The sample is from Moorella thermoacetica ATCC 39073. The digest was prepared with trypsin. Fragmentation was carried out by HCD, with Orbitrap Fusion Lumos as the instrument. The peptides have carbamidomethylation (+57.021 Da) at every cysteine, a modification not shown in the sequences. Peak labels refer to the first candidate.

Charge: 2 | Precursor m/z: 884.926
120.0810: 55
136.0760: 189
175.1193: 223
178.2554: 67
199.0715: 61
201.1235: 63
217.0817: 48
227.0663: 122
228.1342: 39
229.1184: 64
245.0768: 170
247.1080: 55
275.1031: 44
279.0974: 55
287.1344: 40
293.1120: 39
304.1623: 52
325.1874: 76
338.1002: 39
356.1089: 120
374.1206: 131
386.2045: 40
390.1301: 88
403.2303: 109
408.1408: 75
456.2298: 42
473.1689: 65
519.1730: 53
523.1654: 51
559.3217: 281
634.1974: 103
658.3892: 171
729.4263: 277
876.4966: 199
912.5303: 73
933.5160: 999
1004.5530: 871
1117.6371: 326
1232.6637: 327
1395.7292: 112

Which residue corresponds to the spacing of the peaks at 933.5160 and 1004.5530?
The gap amounts to 71.0370; the matching residue is alanine (A) at residue mass 71.0371.

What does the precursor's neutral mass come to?
Subtract 1.00728 from the m/z and multiply the result by 2: 1767.837 Da.

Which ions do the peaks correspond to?
175.1193 [y1+ +R], 304.1623 [y2+ +E], 403.2303 [y3+ +V], 559.3217 [y5+ +GV], 658.3892 [y6+ +V], 729.4263 [y7+ +A], 876.4966 [y8+ +F], 933.5160 [y9+ +G], 1004.5530 [y10+ +A], 1117.6371 [y11+ +L], 1232.6637 [y12+ +D], 1395.7292 [y13+ +Y], 245.0768 [b2+ +ED], 374.1206 [b3+ +E], 287.1344 [y2-NH3+], 386.2045 [y3-NH3+], 227.0663 [b2-H2O+], 356.1089 [b3-H2O+], 519.1730 [b4-H2O+], 634.1974 [b5-H2O+], 217.0817 [a2+], 201.1235 [int DL-CO], 228.1342 [int AVG], 229.1184 [int DL], 275.1031 [int EY-H2O], 279.0974 [int YD], 293.1120 [int EY], 390.1301 [int DEY-H2O], 408.1408 [int DEY], 523.1654 [int DEYD], 120.0810 [F immonium], 136.0760 [Y immonium]

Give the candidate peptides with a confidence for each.
1. EDEYDLAGFAVGVVER (almost certain, 99%)

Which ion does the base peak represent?
Peak m/z 933.5160 -> y9+: the last 9 residues (GFAVGVVER), charge 1+.

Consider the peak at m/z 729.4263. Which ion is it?
The signal at m/z 729.4263 corresponds to y7+, namely the last 7 residues (AVGVVER), charge 1+.